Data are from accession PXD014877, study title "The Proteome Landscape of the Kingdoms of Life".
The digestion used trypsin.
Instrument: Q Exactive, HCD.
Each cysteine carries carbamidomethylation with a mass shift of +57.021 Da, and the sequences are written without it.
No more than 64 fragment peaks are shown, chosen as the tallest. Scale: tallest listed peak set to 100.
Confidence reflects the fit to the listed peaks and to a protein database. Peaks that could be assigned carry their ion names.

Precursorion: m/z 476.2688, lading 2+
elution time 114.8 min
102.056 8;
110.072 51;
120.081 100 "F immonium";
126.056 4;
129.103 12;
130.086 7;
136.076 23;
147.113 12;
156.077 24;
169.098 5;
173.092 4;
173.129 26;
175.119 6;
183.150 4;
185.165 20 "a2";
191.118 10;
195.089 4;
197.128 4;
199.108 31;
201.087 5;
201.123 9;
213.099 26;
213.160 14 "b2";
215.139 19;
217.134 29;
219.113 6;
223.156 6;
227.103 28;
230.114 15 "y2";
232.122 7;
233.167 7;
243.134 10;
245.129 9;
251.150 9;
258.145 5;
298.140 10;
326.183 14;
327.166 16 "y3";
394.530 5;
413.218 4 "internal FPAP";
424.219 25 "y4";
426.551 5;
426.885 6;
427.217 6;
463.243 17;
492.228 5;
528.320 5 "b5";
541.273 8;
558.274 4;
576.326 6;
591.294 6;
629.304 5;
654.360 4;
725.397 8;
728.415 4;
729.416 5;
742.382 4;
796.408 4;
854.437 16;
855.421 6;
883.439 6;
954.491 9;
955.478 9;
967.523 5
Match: VIFPAPPPN (60%) / anything else (40%)
Precursor neutral mass: 950.523 Da